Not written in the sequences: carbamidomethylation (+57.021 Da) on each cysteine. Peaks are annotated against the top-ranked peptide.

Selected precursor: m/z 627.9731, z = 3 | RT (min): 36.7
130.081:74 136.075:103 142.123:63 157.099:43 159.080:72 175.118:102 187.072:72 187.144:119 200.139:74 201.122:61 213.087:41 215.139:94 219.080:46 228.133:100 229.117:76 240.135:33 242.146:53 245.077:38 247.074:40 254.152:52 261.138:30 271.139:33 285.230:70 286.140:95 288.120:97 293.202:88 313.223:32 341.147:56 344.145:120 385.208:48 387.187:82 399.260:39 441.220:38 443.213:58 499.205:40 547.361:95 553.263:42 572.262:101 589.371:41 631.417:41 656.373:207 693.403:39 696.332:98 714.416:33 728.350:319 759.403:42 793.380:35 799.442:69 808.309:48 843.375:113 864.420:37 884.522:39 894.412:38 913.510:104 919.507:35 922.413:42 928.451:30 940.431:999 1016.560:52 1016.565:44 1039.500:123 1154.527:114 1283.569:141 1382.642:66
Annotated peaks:
940.431 y_8
728.350 y_6
1283.569 y_11
1039.500 y_9
344.145 internal-VED
187.144 a_2
1154.527 y_10
843.375 y_7
175.118 y_1
572.262 y_4
288.120 internal-TGE
286.140 internal-GEV
215.139 b_2
387.187 internal-TGEV
229.117 internal-EV
187.072 internal-GE
1382.642 y_12
201.122 internal-EV-CO
443.213 internal-VVED
254.152 b_3-H2O
385.208 internal-GEVV
922.413 y_8-H2O
213.087 internal-PD
441.220 y_3
245.077 internal-ED
Matches:
  ITGEVVEDVPDGVMHER | 99%
Modifications: none
Formula: C79H128N22O29S
Precursor error: +1.9 ppm
Bond coverage: 11 of 16
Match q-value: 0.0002
Source protein: Uncharacterized protein (LOC112272872, A0A7I4BJU3)
Neutral mass: 1880.897 Da
Order taken from the database: I1-T2, G3-V5, G12-V13, H15-E16

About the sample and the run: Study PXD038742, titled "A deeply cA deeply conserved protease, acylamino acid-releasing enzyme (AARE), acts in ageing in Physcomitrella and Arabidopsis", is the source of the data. Conditions of this sample: organism: Physcomitrella patens. The sample was digested using trypsin. The measurements were made on Q Exactive.